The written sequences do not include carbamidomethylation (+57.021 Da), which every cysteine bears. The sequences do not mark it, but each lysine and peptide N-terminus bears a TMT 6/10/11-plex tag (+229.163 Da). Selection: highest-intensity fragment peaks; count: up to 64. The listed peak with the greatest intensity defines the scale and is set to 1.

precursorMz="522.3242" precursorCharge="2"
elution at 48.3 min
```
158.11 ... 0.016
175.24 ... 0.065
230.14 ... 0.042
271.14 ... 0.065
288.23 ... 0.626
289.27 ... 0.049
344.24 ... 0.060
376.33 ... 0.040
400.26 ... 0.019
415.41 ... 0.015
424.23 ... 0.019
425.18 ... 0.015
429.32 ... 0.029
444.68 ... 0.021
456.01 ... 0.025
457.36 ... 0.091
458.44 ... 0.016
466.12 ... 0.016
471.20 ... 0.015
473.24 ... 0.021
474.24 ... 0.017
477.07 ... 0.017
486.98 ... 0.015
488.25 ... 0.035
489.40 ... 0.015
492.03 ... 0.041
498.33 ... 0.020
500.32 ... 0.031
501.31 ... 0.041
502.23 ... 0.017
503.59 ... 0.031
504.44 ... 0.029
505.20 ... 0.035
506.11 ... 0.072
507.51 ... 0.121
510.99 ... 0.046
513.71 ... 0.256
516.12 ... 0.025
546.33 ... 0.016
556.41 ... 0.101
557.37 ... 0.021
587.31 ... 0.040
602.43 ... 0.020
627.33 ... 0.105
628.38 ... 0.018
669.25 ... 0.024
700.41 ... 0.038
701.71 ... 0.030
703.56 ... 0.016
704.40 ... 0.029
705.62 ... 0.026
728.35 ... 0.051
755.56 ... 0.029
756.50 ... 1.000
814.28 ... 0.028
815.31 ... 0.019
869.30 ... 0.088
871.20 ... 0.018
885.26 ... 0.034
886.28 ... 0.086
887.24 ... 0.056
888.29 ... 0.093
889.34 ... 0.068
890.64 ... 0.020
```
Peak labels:
m/z 175.24: y1 +R
m/z 288.23: y2 +L
m/z 488.25: y4 +AE
m/z 587.31: y5 +V
m/z 700.41: y6 +L
m/z 344.24: b1 +N
m/z 457.36: b2 +L
m/z 556.41: b3 +V
m/z 627.33: b4 +A
m/z 756.50: b5 +E
m/z 271.14: y2-NH3
m/z 429.32: a2
m/z 458.44: b2 isotope
m/z 489.40: y4 isotope
m/z 557.37: b3 isotope
m/z 628.38: b4 isotope
Candidates, best first:
- NLVAELR | high
Modifications: only the fixed ones; Elemental formula: C43[13C]4H83N12[15N]O13; Calculated mass: 1042.6338 Da; Precursor error: +0.1 ppm; Explained intensity: 55%; Cleavages seen: 6 of 6; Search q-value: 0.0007; Protein: NHS-like protein 3 (NHSL3, Q9P206); Protein positions: 939-945; Observed mass: 1042.634 Da

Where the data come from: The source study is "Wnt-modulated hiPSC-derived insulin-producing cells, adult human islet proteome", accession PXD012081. Source species: Homo sapiens. Sample conditions: run type: fraction series; material: hiPSC-derived pancreatic endocrine cells and adult pancreatic islets (mixed in TMT pool); extract: basic pH reversed-phase peptide fraction. Peptides were generated by digestion with trypsin. Mass spectrometer: Orbitrap Fusion. Fragmentation method: CID. MS2 resolution: low (0.5 m/z tolerance).